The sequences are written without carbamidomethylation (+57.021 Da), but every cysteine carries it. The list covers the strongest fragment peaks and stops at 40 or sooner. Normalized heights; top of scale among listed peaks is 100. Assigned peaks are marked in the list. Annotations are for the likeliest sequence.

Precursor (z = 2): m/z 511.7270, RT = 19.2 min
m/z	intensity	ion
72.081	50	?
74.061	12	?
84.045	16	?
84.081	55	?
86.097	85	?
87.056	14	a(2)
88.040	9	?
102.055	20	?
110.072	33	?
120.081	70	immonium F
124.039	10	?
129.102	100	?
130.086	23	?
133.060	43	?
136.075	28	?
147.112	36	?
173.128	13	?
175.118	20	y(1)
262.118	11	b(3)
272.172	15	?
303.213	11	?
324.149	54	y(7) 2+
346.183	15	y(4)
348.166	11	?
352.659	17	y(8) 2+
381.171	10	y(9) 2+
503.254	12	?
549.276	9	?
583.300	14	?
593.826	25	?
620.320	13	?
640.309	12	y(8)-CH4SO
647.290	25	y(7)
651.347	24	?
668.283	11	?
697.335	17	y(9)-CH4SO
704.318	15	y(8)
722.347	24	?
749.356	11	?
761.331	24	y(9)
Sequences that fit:
* GGFGGPGM[Oxidation]GGGR (0.90)
Mods: oxidation on M8
Chemical formula: C41H63N15O14S
Calculated monoisotopic mass: 1021.4400 Da
Precursor error: -0.5 ppm
Explained intensity: 30%
Cleavages seen: 5 of 11
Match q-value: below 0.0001
Order not shown by the fragments: G1-F3, P6-M8
Probable co-eluting peptide: YRGM[Oxidation]GSIEAMDRK (3+, m/z 510.58): y(1) 147.112, y(2) 303.213, y(4) 549.276, y(5) 620.320, b(6) 668.283, y(6) 749.356

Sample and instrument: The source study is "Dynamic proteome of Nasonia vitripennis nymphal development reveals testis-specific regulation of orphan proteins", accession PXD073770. Species: Nasonia vitripennis. enzyme=trypsin. The mass spectrometer used for acquisition was Q Exactive HF.